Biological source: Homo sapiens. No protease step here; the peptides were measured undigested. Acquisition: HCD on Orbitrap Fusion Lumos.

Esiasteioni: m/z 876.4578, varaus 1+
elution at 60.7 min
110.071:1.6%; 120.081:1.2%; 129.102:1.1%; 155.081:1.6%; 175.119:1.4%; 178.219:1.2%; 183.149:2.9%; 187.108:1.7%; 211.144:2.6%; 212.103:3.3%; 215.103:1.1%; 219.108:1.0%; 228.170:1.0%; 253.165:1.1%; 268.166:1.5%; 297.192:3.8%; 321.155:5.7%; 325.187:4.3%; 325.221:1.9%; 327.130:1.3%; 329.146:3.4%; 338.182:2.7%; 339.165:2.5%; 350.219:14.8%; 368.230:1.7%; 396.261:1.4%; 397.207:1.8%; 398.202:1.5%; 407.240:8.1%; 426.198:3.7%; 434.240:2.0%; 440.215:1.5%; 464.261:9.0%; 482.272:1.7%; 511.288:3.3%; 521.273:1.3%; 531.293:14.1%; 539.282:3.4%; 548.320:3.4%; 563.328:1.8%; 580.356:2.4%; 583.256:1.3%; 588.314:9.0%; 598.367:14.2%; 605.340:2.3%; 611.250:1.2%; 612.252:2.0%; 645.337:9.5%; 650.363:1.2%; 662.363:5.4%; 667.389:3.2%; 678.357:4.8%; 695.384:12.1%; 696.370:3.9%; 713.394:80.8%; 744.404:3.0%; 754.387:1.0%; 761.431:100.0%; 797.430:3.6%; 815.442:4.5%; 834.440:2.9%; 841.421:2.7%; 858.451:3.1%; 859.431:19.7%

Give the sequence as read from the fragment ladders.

Precursor m/z 876.4578 at 1+ works out to 875.451 Da neutral mass.

y series, read from the C-terminus, beginning at water plus a proton (19.018):
y2 338.182: +319.164 = perhaps R + Y (order unknown)
y4 548.320: +210.138 = perhaps L/I + P (order unknown)
y5 605.340: +57.020 = G
y6 662.363: +57.023 = G
y7 761.431: +99.068 = V
Final y -> MH+: 115.03 = D

b ladder, read from the N-terminal end, beginning with a proton (1.007):
b2 215.103: +214.096 = perhaps D + V (order unknown)
b 329.146: +114.043 = tentatively N, or G + G
b 426.198: +97.052 = P
b 539.282: +113.084 = L/I
b 695.384: +156.102 = R
Step from the final b ion to the whole peptide (MH+ - H2O): 163.06 = Y

The assignment is DVGGPLRY, and calculation gives its mass as 875.450 Da. Caveat: nothing in these steps tells L from I.

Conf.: 99%
Labelled peaks: y2 (338.182); y4 (548.320); y5 (605.340); y6 (662.363); y7 (761.431); b2 (215.103); b4 (329.146); b5 (426.198); b6 (539.282); b7 (695.384); y4-17 (531.293); y5-17 (588.314); y6-17 (645.337); y7-17 (744.404); b6-18 (521.273); b7-17 (678.357); a2 (187.108); a5 (398.202); a6 (511.288); a7 (667.389); parent-18 (858.451); parent-17 (859.431); int. GP (155.081); int. PL-28 (183.149); int. PL (211.144); int. GGP (212.103); int. GPL (268.166); int. GGPL (325.187)